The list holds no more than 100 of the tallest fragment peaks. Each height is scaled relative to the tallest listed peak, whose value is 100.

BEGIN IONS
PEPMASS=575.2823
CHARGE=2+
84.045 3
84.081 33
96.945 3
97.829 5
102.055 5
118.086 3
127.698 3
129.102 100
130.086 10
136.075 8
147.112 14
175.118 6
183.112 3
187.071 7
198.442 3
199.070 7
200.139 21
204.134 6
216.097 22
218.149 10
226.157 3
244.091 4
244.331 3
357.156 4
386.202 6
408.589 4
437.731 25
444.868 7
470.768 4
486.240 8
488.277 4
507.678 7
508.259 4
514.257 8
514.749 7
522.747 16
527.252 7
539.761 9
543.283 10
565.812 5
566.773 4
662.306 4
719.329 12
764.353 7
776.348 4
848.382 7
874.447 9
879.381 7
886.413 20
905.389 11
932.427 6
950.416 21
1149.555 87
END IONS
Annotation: 147.112 = y1, 218.149 = y2, 488.277 = y5, 764.353 = y7, 879.381 = y8, 950.416 = y9, 539.761 = y10++, 200.139 = b2, 386.202 = b4, 129.102 = y1-H2O, 130.086 = y1-NH3, 183.112 = b2-NH3, 543.283 = prec-CH4SO++, 566.773 = prec-NH3++, 1149.555 = prec, 84.045 = imm E-H2O, 84.081 = imm K-NH3, 102.055 = imm E
Suggested sequence: AKADM(ox)EAAQAK (99%)
Molecular formula: C46H80N14O18S | Backbone bonds with an ion: 7 of 10 | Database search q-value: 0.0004 | Organism: Flavobacterium johnsoniae | Observed mass: 1148.550 Da | Order not shown by the fragments: M5-E6, A7-Q9

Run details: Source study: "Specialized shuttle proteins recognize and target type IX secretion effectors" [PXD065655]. Sample: Flavobacterium johnsoniae. Sample conditions: strain: CJ1827 (streptomycin-resistant derivative of ATCC 17061); material: cell lysate; medium: Casitone Yeast Extract (CYE); extract: anti-GFP co-immunoprecipitation after DSSO cross-linking. Digestion was done with trypsin. Instrument = Q Exactive Plus. Fragment m/z values are singly charged equivalents where a charge could be assigned, and as recorded otherwise.